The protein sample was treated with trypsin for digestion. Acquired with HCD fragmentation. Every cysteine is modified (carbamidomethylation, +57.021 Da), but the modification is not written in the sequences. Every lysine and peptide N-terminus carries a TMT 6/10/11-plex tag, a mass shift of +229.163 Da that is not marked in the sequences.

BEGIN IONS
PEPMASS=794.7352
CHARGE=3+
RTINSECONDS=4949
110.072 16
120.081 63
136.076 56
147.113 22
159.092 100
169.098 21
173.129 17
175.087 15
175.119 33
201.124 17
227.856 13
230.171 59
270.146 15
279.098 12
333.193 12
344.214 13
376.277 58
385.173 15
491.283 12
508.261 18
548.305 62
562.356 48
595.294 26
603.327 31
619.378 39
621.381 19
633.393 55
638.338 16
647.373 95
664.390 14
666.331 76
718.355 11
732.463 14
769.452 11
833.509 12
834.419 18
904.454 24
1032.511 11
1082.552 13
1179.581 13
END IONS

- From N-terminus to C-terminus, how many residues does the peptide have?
  Its length is 18 residues.

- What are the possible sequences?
  NFGVPTQETFQSVDLWER - firm

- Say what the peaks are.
  - 175.12: y1
- 603.33: y4
- 718.36: y5
- 904.45: y7
- 1032.51: y8
- 1179.58: y9
- 344.21: b1
- 491.28: b2
- 548.31: b3
- 647.37: b4
- 619.38: a4
- 120.08: imm(F)
- 159.09: imm(W)
- 230.17: whole tag